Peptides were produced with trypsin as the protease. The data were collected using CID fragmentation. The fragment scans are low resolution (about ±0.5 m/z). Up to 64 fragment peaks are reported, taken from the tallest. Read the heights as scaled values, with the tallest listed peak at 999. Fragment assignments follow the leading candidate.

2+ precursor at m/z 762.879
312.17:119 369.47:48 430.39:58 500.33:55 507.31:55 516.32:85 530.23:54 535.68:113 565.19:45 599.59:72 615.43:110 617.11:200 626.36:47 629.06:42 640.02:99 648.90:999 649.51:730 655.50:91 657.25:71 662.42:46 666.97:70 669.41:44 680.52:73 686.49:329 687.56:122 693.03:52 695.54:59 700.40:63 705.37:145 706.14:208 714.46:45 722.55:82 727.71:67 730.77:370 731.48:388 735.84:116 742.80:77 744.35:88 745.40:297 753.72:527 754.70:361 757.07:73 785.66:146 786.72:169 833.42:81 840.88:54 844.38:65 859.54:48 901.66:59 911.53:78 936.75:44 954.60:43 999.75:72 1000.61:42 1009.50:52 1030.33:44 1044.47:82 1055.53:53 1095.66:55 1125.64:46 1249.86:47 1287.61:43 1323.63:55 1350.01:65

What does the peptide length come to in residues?
14 residues in total.

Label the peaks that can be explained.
{"312.17": "y2+", "500.33": "y9++", "516.32": "y4+", "615.43": "y5+", "640.02": "y12-H2O++", "648.90": "y12++", "669.41": "y6-NH3+", "686.49": "y6+", "687.56": "y6+ isotope", "705.37": "y13++", "722.55": "b7-H2O+", "753.72": "precursor-H2O++", "785.66": "y7+", "999.75": "y9+", "1000.61": "y9+ isotope", "1009.50": "b10+"}

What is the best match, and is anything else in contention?
DIPEADVVAVM[Oxidation]GHR
Conf.: confident
Close rivals: none close